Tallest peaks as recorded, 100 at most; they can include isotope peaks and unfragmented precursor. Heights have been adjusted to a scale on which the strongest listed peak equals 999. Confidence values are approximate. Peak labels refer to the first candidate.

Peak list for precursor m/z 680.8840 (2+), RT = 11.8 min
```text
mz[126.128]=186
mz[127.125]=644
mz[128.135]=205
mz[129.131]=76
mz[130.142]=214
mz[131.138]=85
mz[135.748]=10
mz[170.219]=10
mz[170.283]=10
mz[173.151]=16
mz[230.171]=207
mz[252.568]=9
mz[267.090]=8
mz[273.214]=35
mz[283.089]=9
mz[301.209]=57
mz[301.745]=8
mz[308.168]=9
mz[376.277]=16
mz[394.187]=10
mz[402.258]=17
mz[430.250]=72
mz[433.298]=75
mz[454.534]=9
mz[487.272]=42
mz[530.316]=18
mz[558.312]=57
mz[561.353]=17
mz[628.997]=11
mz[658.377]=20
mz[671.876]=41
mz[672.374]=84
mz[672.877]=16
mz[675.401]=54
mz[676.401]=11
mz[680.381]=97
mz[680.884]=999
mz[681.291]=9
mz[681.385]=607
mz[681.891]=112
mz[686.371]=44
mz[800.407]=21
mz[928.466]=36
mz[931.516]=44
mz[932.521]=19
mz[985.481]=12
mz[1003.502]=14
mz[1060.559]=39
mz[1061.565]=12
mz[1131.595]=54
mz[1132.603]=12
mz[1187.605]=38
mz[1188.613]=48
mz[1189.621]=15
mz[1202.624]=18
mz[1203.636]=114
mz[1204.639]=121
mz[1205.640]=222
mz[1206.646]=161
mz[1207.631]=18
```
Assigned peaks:
376.277  y1
433.298  y2
561.353  y3
675.401  y4
931.516  y7
1060.559  y8
301.209  b1
430.250  b2
487.272  b3
558.312  b4
686.371  b5
800.407  b6
928.466  b7
985.481  b8
658.377  y4-17
273.214  a1
402.258  a2
530.316  a4
671.876  p-18^2
672.374  p-17^2
680.884  p^2
230.171  whole tag
126.128  tag reporter
127.125  tag reporter
128.135  tag reporter
129.131  tag reporter
130.142  tag reporter
131.138  tag reporter
672.877  p-17^2+i
676.401  y4+i
681.385  p^2+i
681.891  p^2+2i
932.521  y7+i
1061.565  y8+i
Top candidate: [+229.1629]-AEGAQNQGK[+229.1629]
Estimated confidence: very strong
Chemical formula: C51[13C]8H99N15[15N]2O19 | Monoisotopic mass: 1359.7512 Da | Matched intensity: 80% | Protein: Ribosome-binding protein 1 (RRBP1, Q9P2E9) | Taxon: Homo sapiens | Stretches of unproven order: none

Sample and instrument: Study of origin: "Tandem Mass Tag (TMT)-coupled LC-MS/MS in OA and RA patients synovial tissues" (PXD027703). Taxonomy: Homo sapiens. The sample: run type: fraction series; material: synovial tissue; mixed groups: rheumatoid arthritis pools and osteoarthritis pools; extract: high pH reversed-phase peptide fraction. Protein digestion was performed with trypsin. The mass spectrometer used was Q Exactive, with HCD as the fragmentation method.